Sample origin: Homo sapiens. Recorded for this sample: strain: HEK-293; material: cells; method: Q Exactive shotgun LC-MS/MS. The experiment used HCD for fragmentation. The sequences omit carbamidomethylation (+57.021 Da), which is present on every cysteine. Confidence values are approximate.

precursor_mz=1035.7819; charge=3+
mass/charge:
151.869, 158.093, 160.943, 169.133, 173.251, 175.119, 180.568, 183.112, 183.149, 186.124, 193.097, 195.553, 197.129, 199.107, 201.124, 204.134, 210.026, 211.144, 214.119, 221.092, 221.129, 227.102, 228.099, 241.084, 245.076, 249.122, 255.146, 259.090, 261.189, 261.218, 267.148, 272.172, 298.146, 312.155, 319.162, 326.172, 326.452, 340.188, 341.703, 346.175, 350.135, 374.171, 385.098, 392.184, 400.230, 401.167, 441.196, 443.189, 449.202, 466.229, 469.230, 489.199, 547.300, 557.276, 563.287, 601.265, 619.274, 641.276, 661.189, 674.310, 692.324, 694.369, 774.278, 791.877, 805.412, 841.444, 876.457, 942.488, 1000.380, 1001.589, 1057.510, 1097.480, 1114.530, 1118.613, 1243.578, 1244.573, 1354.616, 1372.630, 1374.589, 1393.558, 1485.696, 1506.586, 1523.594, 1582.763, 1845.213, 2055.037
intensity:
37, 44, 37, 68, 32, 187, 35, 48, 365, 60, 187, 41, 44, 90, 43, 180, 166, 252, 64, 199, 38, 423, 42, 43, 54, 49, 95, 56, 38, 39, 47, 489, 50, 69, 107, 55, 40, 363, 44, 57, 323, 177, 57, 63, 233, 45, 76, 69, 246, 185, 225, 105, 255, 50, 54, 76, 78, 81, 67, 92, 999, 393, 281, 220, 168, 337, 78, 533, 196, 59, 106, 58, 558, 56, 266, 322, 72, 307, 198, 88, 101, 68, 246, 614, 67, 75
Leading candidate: LGDDDEEPEFSSAMPLEEGDTFFFQPR, 99%
PTMs: none
Elemental formula: C137H193N31O50S
Calculated mass: 3104.3233 Da
Mass error: +0.2 ppm
Backbone bonds with an ion: 16 of 26
From protein: Splicing factor 3B subunit 3 (SF3B3, Q15393)
Location: 364-390
Species: Homo sapiens
Stretches of unproven order: L1-D4, D5-E7, P8-E9, F10-M14
Fragment annotation: 175.119 is y1 | 272.172 is y2 | 400.230 is y3 | 547.300 is y4 | 694.369 is y5 | 841.444 is y6 | 942.488 is y7 | 1057.510 is y8 | 1114.530 is y9 | 1243.578 is y10 | 1372.630 is y11 | 1485.696 is y12 | 1582.763 is y13 | 791.877 is y13²⁺ | 401.167 is b4 | 774.278 is b7 | 1000.380 is b9 | 1523.594 is b14 | 158.093 is y1-NH3 | 255.146 is y2-NH3 | 1354.616 is y11-H2O | 183.149 is internal PL-CO | 199.107 is internal EP-CO | 211.144 is internal PL | 221.129 is internal TF-CO | 227.102 is internal EP | 245.076 is internal DE | 249.122 is internal TF | 340.188 is internal PLE | 374.171 is internal PEF | 469.230 is internal PLEE | 619.274 is internal PEFSSA | 641.276 is internal PLEEGD | 1244.573 is y10+i